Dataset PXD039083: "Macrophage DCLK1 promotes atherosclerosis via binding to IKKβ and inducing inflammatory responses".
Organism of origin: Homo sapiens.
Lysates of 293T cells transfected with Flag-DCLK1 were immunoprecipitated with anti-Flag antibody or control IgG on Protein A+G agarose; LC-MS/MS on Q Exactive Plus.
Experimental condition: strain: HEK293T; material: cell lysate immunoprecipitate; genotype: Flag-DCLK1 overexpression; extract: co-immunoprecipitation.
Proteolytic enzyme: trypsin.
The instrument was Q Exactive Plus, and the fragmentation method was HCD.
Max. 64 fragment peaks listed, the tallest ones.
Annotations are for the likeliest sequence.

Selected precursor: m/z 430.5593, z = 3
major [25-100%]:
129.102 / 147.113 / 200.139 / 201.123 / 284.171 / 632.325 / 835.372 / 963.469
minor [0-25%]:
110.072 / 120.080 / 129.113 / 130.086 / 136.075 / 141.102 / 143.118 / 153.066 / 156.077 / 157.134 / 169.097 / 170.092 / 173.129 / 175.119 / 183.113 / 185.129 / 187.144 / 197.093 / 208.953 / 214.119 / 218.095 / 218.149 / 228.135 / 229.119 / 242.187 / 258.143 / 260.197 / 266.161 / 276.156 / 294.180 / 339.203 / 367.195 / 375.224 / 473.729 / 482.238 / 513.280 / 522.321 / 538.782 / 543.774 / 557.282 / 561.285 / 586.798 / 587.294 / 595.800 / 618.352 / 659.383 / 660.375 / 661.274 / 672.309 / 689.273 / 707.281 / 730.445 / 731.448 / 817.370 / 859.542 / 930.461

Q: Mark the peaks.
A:
110.07  H immonium
129.10  y1-H2O
130.09  y1-NH3
136.08  Y immonium
147.11  y1
197.09  b2-NH3
214.12  b2
266.16  y2-H2O
284.17  y2
367.20  b6^2
473.73  y7-NH3^2
482.24  y7^2
538.78  y8^2
557.28  y4
586.80  y9-H2O^2
587.29  y9-NH3^2
595.80  y9^2
618.35  b5
672.31  y5
817.37  y6-H2O
835.37  y6
963.47  y7

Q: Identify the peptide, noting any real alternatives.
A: VNLKYDSWHK [0.99]

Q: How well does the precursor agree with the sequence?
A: The theoretical m/z is 430.5594, which gives an error of -0.3 ppm.

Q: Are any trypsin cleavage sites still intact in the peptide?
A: Yes, 1: after K4.